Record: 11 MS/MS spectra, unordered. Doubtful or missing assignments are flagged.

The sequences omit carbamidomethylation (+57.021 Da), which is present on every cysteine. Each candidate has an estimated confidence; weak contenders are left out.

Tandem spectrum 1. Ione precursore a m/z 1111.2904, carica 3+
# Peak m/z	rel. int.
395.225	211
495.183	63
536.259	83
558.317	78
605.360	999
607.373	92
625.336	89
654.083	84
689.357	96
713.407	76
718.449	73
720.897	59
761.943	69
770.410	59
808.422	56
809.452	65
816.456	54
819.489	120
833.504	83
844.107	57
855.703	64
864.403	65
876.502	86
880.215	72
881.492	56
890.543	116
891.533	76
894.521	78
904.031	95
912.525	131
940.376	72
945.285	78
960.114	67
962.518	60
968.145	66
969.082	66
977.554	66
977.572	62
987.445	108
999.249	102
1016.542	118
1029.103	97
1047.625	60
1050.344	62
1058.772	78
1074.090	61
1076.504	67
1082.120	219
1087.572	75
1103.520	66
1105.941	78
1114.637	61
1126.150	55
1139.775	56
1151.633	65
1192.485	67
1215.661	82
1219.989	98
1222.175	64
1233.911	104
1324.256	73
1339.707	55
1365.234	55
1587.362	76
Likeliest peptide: KNPWVFIGGLLQALITALGTSSSSATLPITFK
Confidence: 0.90
Lower-ranked matches: none found
What each peak is:
395.225: y3
605.360: y5
625.336: b5
718.449: y6
819.489: y7
876.502: b16++
890.543: y8
977.572: y9
1047.625: b20++
1082.120: b21-H2O++
1126.150: b22-NH3++
1151.633: y11
1215.661: y25-NH3++
1339.707: y13

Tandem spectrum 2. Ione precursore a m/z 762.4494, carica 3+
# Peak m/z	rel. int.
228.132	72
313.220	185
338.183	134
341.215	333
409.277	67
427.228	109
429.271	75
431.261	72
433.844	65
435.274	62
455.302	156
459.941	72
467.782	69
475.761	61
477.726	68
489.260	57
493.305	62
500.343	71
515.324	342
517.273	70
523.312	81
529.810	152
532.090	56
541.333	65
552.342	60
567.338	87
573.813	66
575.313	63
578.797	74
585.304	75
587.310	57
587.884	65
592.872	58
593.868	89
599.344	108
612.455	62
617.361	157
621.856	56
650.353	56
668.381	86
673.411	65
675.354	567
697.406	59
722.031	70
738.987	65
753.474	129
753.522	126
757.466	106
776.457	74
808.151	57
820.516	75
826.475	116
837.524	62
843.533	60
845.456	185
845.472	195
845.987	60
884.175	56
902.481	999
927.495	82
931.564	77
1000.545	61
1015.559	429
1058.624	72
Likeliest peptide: NLLLSLTVFGVILGAVCGGLLR
Confidence: 0.90
Lower-ranked matches: none found
What each peak is:
228.132: b2
313.220: a3
338.183: y6++
341.215: b3
515.324: y5
523.312: b5-H2O
541.333: b5
675.354: y6
845.472: y8
902.481: y9
1015.559: y10
1058.624: b10

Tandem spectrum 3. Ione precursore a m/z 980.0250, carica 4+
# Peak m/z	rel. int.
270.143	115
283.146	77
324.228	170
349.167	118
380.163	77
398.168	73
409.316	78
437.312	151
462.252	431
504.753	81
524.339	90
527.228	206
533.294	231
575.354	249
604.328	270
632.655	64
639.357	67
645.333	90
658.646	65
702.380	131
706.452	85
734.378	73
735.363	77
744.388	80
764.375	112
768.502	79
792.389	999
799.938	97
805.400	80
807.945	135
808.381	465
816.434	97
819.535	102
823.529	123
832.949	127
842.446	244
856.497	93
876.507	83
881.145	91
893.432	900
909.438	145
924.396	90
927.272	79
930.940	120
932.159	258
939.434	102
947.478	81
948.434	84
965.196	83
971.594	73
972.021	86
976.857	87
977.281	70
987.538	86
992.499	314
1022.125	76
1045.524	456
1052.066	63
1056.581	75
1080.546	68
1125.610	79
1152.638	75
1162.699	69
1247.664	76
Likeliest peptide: YFSFPGELLM[Oxidation]RMLQM[Oxidation]LVLPLIISSLVTGMAALDSK
Confidence: 0.30
Lower-ranked matches: YFSFPGELLMRM[Oxidation]LQM[Oxidation]LVLPLIISSLVTGMAALDSK, probability 0.25; YFSFPGELLM[Oxidation]RM[Oxidation]LQMLVLPLIISSLVTGMAALDSK, probability 0.25
The site of the modification is ambiguous.
What each peak is (best match):
283.146: a2
324.228: int(LPL)
349.167: y3
398.168: b3
437.312: int(LPLI)
462.252: y4
524.339: int(PLIIS)
527.228: b4-H2O
533.294: y5
604.328: y6
735.363: y7
792.389: y8
893.432: y9
992.499: y10

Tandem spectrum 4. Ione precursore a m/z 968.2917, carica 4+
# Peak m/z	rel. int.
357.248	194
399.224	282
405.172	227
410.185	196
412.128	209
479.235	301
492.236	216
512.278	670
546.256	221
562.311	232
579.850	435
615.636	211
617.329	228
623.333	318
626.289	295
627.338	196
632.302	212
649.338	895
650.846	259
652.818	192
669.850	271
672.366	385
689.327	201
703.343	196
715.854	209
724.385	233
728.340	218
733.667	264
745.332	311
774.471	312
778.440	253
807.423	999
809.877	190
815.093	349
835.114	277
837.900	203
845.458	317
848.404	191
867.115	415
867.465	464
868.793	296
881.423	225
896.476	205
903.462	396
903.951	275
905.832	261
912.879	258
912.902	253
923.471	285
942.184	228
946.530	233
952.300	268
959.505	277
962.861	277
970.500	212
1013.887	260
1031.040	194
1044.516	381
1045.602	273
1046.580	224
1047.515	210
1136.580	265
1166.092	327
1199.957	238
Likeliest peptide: ASGRLGTRAMVYYM[Oxidation]STTIIAAVLGVILVLAIHPGNPK
Confidence: 0.35
Lower-ranked matches: ASGRLGTRAM[Oxidation]VYYMSTTIIAAVLGVILVLAIHPGNPK, probability 0.25
The site of the modification is ambiguous.
What each peak is (best match):
512.278: y5
579.850: y11++
623.333: b12-H2O++
632.302: y6-NH3
649.338: y6
815.093: b23+++
867.115: b25+++
881.423: b16++
946.530: y9
1045.602: y10

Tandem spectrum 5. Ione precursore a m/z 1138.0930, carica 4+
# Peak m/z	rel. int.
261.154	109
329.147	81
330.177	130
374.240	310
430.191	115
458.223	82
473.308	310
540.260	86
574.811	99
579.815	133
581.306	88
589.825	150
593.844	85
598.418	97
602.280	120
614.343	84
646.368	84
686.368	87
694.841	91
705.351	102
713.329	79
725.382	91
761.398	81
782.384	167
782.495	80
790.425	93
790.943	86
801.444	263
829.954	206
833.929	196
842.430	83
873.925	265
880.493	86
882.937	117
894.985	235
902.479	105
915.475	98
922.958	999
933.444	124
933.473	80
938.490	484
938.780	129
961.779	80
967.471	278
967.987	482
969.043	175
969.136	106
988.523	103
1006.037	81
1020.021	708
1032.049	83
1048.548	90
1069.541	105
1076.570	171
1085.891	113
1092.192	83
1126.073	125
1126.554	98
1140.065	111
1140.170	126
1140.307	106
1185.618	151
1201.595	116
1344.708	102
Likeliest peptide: IFLVGDYSSSAEFFVTVAVFAFLYSMGALATYIFLQNKYR
Confidence: 0.60
Lower-ranked matches: none found
What each peak is:
374.240: b3
473.308: b4
790.425: b7-H2O
894.985: y15++
938.490: y16++
1020.021: y17++
1069.541: b10
1076.570: y18++
1185.618: y20++

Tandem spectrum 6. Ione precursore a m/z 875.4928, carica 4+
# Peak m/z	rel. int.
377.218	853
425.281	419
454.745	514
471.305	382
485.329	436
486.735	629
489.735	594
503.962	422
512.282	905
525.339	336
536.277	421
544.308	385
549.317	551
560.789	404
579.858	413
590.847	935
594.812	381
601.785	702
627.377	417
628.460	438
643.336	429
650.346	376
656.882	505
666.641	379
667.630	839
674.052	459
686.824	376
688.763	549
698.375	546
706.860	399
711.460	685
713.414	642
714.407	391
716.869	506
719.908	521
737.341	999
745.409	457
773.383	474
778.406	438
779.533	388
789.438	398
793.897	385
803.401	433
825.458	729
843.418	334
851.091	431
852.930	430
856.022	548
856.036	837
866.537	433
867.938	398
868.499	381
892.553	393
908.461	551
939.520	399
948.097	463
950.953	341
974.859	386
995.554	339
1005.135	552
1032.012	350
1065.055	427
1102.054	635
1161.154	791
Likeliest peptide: LGTRAM[Oxidation]VYYMSTTIIAAVLGVILVLAIHPGNPK
Confidence: 0.90
Lower-ranked matches: none found
What each peak is:
454.745: b8++
512.282: y5
536.277: b9++
579.858: y11++
601.785: b10++
686.824: b12-H2O++
737.341: b13-H2O++
745.409: b7
793.897: b14-H2O++
856.036: y17++
908.461: b8
948.097: y19++
1065.055: b20++

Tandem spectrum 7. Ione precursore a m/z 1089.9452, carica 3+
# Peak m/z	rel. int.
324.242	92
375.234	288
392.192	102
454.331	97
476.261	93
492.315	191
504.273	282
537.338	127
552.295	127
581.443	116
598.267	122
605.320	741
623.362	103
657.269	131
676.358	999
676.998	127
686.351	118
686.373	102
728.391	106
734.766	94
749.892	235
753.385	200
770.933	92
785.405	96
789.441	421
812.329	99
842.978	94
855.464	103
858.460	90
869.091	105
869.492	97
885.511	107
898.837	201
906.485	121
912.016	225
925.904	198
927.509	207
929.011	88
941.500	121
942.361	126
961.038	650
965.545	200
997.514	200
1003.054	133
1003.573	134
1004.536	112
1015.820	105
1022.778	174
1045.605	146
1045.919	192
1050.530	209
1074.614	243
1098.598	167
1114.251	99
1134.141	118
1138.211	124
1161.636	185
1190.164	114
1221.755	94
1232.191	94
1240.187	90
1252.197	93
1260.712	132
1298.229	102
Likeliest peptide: KGGISNILEEMVVQPLLVSVSALTLATETVR
Confidence: 0.90
Lower-ranked matches: none found
What each peak is:
375.234: y3
504.273: y4
605.320: y5
676.358: y6
749.892: b14++
789.441: y7
885.511: y17++
961.038: b18++
1003.573: y9
1074.614: y10
1161.636: y11
1240.187: b24++
1260.712: y12

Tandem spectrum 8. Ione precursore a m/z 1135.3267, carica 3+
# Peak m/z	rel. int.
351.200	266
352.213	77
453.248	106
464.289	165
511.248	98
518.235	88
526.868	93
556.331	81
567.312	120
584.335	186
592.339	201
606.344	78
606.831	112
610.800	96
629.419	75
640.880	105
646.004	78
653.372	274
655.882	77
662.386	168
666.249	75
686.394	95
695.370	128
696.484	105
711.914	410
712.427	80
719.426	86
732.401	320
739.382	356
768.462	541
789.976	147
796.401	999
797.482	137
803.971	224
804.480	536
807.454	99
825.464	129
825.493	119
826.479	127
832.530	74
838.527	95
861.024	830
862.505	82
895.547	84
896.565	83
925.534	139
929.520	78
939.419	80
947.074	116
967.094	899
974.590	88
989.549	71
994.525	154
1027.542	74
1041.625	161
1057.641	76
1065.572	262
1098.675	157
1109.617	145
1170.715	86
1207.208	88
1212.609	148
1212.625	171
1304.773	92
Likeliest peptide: IIGNSVGALGNLTLVLAIIVFIFAVVGM[Oxidation]QLFGK
Confidence: 0.90
Lower-ranked matches: none found
What each peak is:
351.200: y3
464.289: y4
567.312: b6-NH3
584.335: b6
592.339: y5
606.831: y11++
695.370: b8-NH3
732.401: y7-CH4SO
739.382: y6
796.401: y7
797.482: a9
825.493: b9
994.525: y9
1065.572: y10
1109.617: b12
1212.625: y11

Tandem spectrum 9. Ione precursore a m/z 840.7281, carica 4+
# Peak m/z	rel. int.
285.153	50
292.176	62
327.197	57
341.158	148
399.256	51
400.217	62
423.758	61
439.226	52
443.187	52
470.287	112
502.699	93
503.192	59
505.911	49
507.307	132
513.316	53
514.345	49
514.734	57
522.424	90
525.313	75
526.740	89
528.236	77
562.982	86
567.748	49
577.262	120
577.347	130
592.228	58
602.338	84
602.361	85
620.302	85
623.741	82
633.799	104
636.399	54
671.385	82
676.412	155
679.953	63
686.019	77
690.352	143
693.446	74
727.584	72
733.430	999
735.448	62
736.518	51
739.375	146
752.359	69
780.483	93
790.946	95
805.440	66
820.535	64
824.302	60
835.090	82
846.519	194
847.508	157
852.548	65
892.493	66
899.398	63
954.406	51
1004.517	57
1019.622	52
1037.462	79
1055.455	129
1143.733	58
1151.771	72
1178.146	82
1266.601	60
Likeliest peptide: GPWPCENLTPLLVAGGVAVATIALILGVAFLAR
Confidence: 0.90
Lower-ranked matches: none found
What each peak is:
285.153: int(VAGG)
341.158: b3
399.256: int(TIAL)
423.758: y8++
577.347: y5
676.412: y6
733.430: y7
824.302: b7-NH3
846.519: y8
954.406: b8
1037.462: b9-H2O
1055.455: b9
1143.733: y11

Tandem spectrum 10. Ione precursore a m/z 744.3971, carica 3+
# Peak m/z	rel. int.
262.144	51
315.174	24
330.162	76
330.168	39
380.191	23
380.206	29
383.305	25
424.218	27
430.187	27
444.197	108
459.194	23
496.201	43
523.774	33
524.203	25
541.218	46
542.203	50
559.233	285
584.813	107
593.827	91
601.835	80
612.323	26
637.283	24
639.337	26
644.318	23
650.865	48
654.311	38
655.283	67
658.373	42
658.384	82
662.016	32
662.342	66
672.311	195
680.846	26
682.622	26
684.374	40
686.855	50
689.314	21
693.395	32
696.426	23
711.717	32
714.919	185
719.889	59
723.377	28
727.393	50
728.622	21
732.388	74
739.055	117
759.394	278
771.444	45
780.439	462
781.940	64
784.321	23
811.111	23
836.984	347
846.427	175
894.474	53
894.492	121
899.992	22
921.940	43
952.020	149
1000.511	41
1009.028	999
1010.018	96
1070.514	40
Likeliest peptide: LTQRMLLSQTKCQLSIDPV
Confidence: 0.60
Lower-ranked matches: none found
What each peak is:
330.168: y3
612.323: b5-H2O
650.865: b11++
1000.511: b17-NH3++
1009.028: b17++

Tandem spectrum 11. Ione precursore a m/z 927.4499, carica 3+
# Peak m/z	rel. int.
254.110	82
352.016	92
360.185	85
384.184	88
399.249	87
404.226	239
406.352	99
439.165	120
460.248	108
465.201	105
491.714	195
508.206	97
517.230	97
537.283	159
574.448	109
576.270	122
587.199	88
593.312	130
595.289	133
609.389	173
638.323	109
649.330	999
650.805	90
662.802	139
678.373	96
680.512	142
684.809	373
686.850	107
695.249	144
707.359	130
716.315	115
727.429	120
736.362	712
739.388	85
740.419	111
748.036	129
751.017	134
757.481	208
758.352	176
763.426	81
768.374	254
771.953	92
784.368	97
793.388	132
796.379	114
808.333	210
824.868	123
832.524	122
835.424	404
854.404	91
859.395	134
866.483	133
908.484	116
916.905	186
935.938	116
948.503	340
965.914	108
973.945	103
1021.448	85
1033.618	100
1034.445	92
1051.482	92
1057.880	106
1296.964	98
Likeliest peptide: GPMM[Oxidation]DFLATAVFAFMWLVSSSAWAK
Confidence: 0.45
Lower-ranked matches: GPM[Oxidation]MDFLATAVFAFMWLVSSSAWAK, probability 0.40
The site of the modification is ambiguous.
What each peak is (best match):
404.226: y3
649.330: y6
695.249: b6
736.362: y7
808.333: b7
835.424: y8
948.503: y9

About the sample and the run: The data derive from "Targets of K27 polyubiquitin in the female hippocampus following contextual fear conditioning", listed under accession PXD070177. This one is from Rattus norvegicus. Sample details: strain: Sprague-Dawley; material: dorsal hippocampus CA1; extract: K27 polyubiquitin immunoprecipitation; sex: female. Peptides were generated by digestion with trypsin. Source instrument: Bruker Daltonics timsTOF series.